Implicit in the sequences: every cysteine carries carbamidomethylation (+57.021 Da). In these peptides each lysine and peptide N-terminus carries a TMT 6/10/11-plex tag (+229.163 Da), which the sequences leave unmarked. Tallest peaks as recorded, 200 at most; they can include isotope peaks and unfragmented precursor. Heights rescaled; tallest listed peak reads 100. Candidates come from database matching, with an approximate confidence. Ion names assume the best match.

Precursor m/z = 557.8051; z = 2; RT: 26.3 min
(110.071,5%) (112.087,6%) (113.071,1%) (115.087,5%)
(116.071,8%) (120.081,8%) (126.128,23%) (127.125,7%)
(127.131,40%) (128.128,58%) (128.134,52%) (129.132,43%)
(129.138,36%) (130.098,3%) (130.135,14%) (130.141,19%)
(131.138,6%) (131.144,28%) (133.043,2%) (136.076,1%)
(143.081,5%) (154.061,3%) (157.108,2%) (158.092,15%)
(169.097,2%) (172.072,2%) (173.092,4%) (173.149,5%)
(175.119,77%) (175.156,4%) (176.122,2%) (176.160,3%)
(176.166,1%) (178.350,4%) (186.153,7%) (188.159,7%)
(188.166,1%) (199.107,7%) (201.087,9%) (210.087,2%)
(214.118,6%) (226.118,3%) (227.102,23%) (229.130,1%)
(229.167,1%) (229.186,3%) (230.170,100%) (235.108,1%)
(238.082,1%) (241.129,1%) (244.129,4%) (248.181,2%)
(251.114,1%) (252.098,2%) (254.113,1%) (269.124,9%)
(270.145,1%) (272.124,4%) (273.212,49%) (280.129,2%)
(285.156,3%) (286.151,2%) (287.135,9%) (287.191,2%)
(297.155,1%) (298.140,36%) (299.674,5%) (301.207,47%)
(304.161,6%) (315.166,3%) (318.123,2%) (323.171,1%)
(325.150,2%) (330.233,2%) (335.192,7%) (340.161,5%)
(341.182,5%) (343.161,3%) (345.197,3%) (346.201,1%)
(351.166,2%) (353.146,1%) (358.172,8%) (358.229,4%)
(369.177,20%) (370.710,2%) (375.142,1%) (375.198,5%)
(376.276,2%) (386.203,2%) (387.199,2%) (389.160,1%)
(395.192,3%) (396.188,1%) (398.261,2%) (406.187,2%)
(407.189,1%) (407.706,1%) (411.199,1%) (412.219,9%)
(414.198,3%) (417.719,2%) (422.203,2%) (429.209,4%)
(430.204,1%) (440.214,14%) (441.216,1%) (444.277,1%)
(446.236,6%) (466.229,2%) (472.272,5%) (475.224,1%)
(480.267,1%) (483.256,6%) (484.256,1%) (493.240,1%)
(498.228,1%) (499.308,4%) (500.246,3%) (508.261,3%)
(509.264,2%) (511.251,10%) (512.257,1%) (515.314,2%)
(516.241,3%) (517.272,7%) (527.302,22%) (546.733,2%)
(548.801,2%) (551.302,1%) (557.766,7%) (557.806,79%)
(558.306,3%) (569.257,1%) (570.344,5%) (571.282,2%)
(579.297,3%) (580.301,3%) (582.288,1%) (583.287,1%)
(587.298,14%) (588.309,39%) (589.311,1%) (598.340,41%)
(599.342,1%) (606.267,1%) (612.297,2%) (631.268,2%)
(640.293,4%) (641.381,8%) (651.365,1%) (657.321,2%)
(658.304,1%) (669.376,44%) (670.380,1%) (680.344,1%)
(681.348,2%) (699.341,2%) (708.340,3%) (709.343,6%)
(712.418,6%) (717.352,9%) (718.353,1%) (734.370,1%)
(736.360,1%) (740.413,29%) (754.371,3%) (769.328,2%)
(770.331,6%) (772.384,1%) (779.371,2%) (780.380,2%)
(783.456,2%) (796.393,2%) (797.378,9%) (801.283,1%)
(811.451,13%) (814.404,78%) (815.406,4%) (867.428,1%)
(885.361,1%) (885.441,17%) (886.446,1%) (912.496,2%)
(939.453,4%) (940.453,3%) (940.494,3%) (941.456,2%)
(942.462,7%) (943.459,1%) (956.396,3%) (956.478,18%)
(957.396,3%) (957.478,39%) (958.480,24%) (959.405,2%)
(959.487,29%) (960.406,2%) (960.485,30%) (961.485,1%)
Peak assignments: 175.119: y1 +R, 304.161: y2 +E, 375.198: y3 +A, 446.236: y4 +A, 517.272: y5 +A, 588.309: y6 +A, 717.352: y7 +E, 814.404: y8 +P, 407.706: y8^2, 301.207: b1 +A, 398.261: b2 +P, 527.302: b3 +E, 598.340: b4 +A, 669.376: b5 +A, 740.413: b6 +A, 811.451: b7 +A, 940.494: b8 +E, 157.108: y1-H2O, 158.092: y1-NH3, 286.151: y2-H2O, 287.135: y2-NH3, 358.172: y3-NH3, 429.209: y4-NH3, 500.246: y5-NH3, 571.282: y6-NH3, 699.341: y7-H2O, 796.393: y8-H2O, 797.378: y8-NH3, 651.365: b5-H2O, 273.212: a1, 499.308: a3, 570.344: a4, 641.381: a5, 712.418: a6, 783.456: a7, 912.496: a8, 548.801: precursor-H2O^2, 557.806: precursor^2, 115.087: int AA-CO, 143.081: int AA, 173.092: int EA-CO, 199.107: int PE-CO, 201.087: int EA, 214.118: int AAA, 227.102: int PE, 254.113: int EAA-H2O, 272.124: int EAA, 280.129: int PEA-H2O, 285.156: int AAAA, 298.140: int PEA, 343.161: int EAAA, 369.177: int PEAA, 440.214: int PEAAA, 511.251: int PEAAAA, 112.087: immonium R-NH3, 230.170: cleaved tag, 126.128: reporter ion, 127.125: reporter ion, 127.131: reporter ion, 128.128: reporter ion, 128.134: reporter ion, 129.132: reporter ion, 129.138: reporter ion, 130.135: reporter ion, 130.141: reporter ion, 131.138: reporter ion, 131.144: reporter ion, 176.122: y1 M+1, 441.216: int PEAAA M+1, 512.257: int PEAAAA M+1, 558.306: precursor^2 M+1, 589.311: y6 M+1, 599.342: b4 M+1, 670.380: b5 M+1, 718.353: y7 M+1, 815.406: y8 M+1
Best hit: APEAAAAER
Confidence: confident
Mods: only the fixed ones | Molecular formula: C44[13C]4H80N13[15N]O16 | Calculated monoisotopic mass: 1113.5981 Da | Error: -2.2 ppm | Cleavages seen: 8 of 8 | Source protein: Death-inducer obliterator 1 (DIDO1, Q9BTC0) | Species: Homo sapiens
Likely interfering peptide: DYAEACR, charge 2, m/z 557.26; its peaks: 406.187: y3, 508.261: b2, 579.297: b3, 606.267: y5, 708.340: b4, 769.328: y6

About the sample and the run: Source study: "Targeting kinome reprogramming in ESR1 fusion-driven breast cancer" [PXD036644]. The study's record names Homo sapiens and Mus musculus. Experimental condition: material: patient-derived xenograft tumor; clinical group: ER-positive breast cancer; fraction: 05. Peptides were generated by digestion with trypsin. These are HCD spectra acquired on LTQ Orbitrap.